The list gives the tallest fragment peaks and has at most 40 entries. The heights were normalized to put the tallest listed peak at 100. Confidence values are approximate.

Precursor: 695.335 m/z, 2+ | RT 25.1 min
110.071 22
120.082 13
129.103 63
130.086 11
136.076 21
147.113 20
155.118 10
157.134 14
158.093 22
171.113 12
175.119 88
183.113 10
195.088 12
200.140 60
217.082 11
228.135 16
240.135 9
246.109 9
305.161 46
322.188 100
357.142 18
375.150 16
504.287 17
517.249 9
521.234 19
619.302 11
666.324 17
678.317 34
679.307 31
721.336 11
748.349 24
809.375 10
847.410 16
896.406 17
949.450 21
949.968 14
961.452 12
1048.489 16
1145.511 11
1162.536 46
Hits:
1. NINSNVEDSELR (0.99)
Mods: none; Molecular formula: C55H92N18O24; Theoretical neutral mass: 1388.6532 Da; Bond coverage: 8 of 11; Order not shown by the fragments: N1-I2, S9-L11
Identified fragments:
158.093 y1-17
175.119 y1
200.140 a2
228.135 b2
504.287 y4
619.302 y5
748.349 y6
847.410 y7
961.452 y8
1048.489 y9
1145.511 y10-17
1162.536 y10

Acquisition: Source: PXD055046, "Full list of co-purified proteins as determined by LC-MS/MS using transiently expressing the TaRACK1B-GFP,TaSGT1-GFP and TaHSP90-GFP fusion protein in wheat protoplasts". The material is from Triticum aestivum. The sample: material: protoplasts; genotype: transient expression of TaSGT1-GFP; treatment: bait TaSGT1-GFP; time: 16 h after transfection; extract: immunoprecipitation eluate. Digestion: trypsin. MS/MS fragmentation: HCD.